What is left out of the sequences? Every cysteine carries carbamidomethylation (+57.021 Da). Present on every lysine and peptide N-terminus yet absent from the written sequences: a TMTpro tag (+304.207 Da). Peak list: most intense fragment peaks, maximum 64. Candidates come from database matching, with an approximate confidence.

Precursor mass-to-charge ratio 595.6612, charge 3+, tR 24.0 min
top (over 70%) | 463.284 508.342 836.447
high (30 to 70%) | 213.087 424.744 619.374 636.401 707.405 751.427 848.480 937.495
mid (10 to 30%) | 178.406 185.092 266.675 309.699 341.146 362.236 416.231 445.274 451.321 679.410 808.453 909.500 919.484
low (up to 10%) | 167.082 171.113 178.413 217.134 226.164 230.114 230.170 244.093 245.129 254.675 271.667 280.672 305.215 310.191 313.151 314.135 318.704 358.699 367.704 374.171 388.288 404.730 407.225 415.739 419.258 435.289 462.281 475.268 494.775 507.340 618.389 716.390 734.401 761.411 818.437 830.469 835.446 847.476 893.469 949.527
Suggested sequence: GTPFETPDQGK (firm)
Modified residues: only the fixed ones
Error: +0.9 ppm
Backbone bonds with an ion: 9 of 10
Matched peaks:
- 185.092: internal PD-28
- 213.087: internal PD
- 217.134: internal PF-28
- 226.164: y1^2+
- 244.093: internal DQ
- 245.129: internal PF
- 254.675: y2^2+
- 305.215: intact tag
- 310.191: y3-17^2+
- 314.135: internal TPD
- 318.704: y3^2+
- 341.146: internal PDQ
- 362.236: b1
- 367.704: y4-17^2+
- 374.171: internal PFE
- 415.739: y5-18^2+
- 416.231: y5-17^2+
- 424.744: y5^2+
- 435.289: a2
- 445.274: b2-18
- 451.321: y1
- 463.284: b2
- 475.268: y6^2+
- 508.342: y2
- 618.389: y3-18
- 619.374: y3-17
- 636.401: y3
- 679.410: a4
- 707.405: b4
- 734.401: y4-17
- 751.427: y4
- 808.453: a5
- 818.437: b5-18
- 830.469: y5-18
- 836.447: b5
- 848.480: y5
- 909.500: a6
- 919.484: b6-18
- 937.495: b6
- 949.527: y6

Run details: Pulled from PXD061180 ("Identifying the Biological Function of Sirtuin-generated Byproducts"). Sample species: Homo sapiens. Recorded for this sample: strain: HCT116; material: cell lysate; extract: soluble fraction after 48-58 °C heat gradient; multiplexed treatments: water control, O-acetyl-ADP-ribose, ADP-ribose, nicotinamide, NAD, AMP (1 mM each). Proteins were cut into peptides with trypsin. Acquisition details: instrument Orbitrap Fusion Lumos, fragmentation HCD.